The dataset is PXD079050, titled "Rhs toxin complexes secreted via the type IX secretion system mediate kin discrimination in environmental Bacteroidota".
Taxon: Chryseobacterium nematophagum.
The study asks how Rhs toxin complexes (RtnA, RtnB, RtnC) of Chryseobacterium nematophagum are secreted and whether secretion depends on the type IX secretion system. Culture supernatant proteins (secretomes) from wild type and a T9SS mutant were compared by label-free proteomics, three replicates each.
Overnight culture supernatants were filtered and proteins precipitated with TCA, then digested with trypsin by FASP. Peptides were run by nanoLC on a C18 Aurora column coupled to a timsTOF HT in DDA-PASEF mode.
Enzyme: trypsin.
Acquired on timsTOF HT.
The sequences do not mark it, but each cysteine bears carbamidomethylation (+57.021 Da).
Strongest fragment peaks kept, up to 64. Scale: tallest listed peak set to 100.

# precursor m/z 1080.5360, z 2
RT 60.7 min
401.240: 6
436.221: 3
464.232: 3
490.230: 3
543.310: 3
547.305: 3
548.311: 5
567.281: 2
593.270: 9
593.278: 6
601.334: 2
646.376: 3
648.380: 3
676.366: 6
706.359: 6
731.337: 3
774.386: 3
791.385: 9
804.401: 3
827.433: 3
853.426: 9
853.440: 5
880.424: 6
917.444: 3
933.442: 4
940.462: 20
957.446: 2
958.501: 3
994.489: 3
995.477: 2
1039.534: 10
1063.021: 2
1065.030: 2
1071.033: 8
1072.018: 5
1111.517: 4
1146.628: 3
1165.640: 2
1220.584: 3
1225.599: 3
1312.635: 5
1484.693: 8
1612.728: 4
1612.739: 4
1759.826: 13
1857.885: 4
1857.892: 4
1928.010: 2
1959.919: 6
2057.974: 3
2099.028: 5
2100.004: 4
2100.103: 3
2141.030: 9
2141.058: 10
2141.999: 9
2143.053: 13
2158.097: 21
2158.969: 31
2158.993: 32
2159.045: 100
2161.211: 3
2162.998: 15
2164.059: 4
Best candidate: LSTVFQDGSWVSFLETSEK
Confidence: 0.99
Elemental formula: C98H146N22O33
Theoretical neutral mass: 2159.0423 Da
Matched intensity: 28%
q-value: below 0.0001
Neutral mass: 2159.057 Da
Interpreted peaks: 401.240 b4; 464.232 y4; 490.230 int(VFQD); 548.311 b5; 593.278 y5; 676.366 b6; 706.359 y6; 791.385 b7; 853.426 y7; 880.424 y15(2+); 917.444 b9-18; 940.462 y8; 1039.534 y9; 1072.018 precursor-17(2+); 1220.584 b11; 1225.599 y10; 1312.635 y11; 1484.693 y13; 1612.739 y14; 1759.826 y15; 1959.919 y17